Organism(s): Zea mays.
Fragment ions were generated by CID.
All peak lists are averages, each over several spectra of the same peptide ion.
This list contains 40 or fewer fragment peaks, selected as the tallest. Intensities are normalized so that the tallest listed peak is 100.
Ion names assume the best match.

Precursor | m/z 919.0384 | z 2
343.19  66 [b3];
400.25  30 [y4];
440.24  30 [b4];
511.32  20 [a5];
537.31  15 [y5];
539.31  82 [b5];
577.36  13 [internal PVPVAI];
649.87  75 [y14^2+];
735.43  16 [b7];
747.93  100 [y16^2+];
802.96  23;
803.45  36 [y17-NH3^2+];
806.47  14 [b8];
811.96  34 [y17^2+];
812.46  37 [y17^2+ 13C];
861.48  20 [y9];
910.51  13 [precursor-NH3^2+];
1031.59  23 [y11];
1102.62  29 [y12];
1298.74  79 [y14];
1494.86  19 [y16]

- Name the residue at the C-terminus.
  K, that is, lysine.

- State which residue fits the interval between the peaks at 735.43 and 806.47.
  Between the peaks lies a gap of 71.04, matching alanine (A), for which the residue mass is 71.04.

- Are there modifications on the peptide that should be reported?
  None to report.

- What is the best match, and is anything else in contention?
  TLQPVPVAIGGPGLHPGVK
Match confidence: almost certain, 99%
Close rivals: n/a

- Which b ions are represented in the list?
  b3, b4, b5, b7 and b8.

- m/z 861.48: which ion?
  Ion: y9. m/z: 861.48. Corresponds to the last 9 residues (GPGLHPGVK), charge 1+.

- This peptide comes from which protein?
  2,3-bisphosphoglycerate-independent phosphoglycerate mutase (P30792), residues 502 to 520.